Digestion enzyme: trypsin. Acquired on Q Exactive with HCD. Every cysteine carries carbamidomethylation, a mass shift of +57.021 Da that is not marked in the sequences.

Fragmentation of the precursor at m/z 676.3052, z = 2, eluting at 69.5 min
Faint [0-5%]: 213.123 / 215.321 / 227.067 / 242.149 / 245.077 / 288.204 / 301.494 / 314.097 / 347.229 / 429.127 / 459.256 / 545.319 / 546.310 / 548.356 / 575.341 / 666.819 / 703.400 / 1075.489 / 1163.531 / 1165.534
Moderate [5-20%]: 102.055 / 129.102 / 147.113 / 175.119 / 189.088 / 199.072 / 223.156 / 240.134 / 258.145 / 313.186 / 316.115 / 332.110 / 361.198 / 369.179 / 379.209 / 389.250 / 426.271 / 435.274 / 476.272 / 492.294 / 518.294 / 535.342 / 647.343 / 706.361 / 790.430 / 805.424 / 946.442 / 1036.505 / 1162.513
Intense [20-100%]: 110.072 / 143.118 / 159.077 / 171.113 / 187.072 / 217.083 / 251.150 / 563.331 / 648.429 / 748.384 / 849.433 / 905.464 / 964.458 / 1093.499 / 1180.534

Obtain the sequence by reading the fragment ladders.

Precursor at m/z 676.3052 and 2+, hence neutral mass 1350.596 Da.

The y-ion series, read from the C-terminus, with a start of 19.018 (water plus a proton):
y1 147.113: +128.095 = K
y3 347.229: +200.116 = possibly L/I + S, or T + V (order not shown)
y4 476.272: +129.043 = E
y5 575.341: +99.069 = V
y6 703.400: +128.059 = Q
y7 790.430: +87.030 = S
y8 905.464: +115.034 = D
y9 1036.505: +131.041 = M
y10 1165.534: +129.029 = E
What remains between the final y ion and the whole peptide (MH+)? 186.07 = possibly W, or A + D, or E + G (order not shown)

Start at 1.007 (a proton) and follow the b series from the N-terminus:
b? 187.072: +186.065 = possibly W, or A + D, or E + G (order not shown)
b? 316.115: +129.043 = E

That gives <gap 186.065>EMDSQVE<gap 200.116>K; these steps do not settle the rest.

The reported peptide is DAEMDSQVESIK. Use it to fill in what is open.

- DA: calculated 186.064, observed 186.065
- SI: calculated 200.116, observed 200.116
Peptide mass: 1350.597 Da (calculated).

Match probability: 0.99
Peaks accounted for:
147.113	y1
347.229	y3
476.272	y4
575.341	y5
703.400	y6
790.430	y7
905.464	y8
1036.505	y9
1165.534	y10
187.072	b2
316.115	b3
129.102	y1-H2O
159.077	a2
102.055	imm. E
Another precursor seems to contribute: GLSEDTTEETLR (2+, m/z 675.82): b2 171.113, y1 175.119, b3 258.145, y2 288.204, y3 389.250, y4 518.294, y6 748.384, y7 849.433, y8 964.458, y9 1093.499, y10 1180.534